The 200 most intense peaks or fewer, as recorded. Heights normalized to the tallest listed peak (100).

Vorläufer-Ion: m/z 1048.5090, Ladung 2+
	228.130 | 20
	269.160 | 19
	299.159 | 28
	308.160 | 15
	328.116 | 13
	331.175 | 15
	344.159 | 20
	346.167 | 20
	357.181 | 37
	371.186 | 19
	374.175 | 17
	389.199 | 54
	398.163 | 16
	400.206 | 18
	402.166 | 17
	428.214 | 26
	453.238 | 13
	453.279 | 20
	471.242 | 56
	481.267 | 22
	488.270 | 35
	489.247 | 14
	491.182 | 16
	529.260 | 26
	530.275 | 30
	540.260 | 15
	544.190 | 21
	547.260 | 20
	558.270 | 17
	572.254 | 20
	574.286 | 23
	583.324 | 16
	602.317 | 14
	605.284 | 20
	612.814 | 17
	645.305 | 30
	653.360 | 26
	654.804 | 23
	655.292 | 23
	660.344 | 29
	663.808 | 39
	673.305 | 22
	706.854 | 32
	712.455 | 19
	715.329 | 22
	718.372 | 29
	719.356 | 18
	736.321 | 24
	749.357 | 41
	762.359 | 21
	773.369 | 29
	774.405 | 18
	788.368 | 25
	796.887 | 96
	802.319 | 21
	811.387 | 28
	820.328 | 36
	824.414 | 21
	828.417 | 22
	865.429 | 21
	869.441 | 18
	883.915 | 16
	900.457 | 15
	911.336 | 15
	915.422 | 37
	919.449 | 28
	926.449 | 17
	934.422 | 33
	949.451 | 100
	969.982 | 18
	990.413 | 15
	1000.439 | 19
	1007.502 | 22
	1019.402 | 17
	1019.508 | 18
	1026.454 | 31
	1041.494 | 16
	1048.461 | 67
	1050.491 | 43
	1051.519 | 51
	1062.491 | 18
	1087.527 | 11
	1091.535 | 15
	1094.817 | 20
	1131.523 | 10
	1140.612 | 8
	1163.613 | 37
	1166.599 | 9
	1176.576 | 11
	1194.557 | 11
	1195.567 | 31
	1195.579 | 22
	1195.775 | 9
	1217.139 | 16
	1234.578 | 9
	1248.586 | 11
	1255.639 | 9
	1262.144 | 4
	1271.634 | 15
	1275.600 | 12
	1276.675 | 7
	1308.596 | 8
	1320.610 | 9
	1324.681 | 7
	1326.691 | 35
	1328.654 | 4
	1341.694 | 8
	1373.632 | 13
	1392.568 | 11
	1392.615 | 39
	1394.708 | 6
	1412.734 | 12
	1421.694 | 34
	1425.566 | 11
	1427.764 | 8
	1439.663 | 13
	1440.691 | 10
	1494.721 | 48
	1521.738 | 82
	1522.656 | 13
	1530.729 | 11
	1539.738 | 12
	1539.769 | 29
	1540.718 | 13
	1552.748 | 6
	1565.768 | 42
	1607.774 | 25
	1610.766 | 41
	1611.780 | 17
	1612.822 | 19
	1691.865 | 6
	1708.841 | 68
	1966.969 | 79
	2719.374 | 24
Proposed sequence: SLEDIDM(+15.99)LLTSGSADGSLQK
How sure: highly likely
Mods: oxidation on M7
Molecular formula: C86H146N22O36S
Calculated monoisotopic mass: 2094.9991 Da
Backbone bonds with an ion: 8 of 19
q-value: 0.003
Protein match: Outer dynein arm-docking complex subunit 4 (Odad4, Q9D4B2)
Organism: Mus musculus
Residues the ladder does not order: S1-E3, D4-I5, G12-S13, A14-K20
Ions assigned: 530.275 is a5 | 540.260 is b5-H2O | 558.270 is b5 | 645.305 is a6 | 655.292 is b6-H2O | 673.305 is b6 | 718.372 is y7 | 788.368 is y8-NH3 | 802.319 is b7-H2O | 820.328 is b7 | 883.915 is y17(2+) | 915.422 is b8-H2O | 949.451 is y10 | 1050.491 is y11 | 1234.578 is b11 | 1276.675 is y13 | 1521.738 is y15-NH3

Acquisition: Organism(s): Mus musculus. Experimental condition: material: sperm from caudal epididymis; time: 8 weeks old; multiplexed genotypes: Tmem232 knockout and wild type. The digest was prepared with trypsin. The measurements were made on timsTOF Pro. Multiply charged fragments may be listed at their singly charged m/z, since the data were charge-deconvoluted.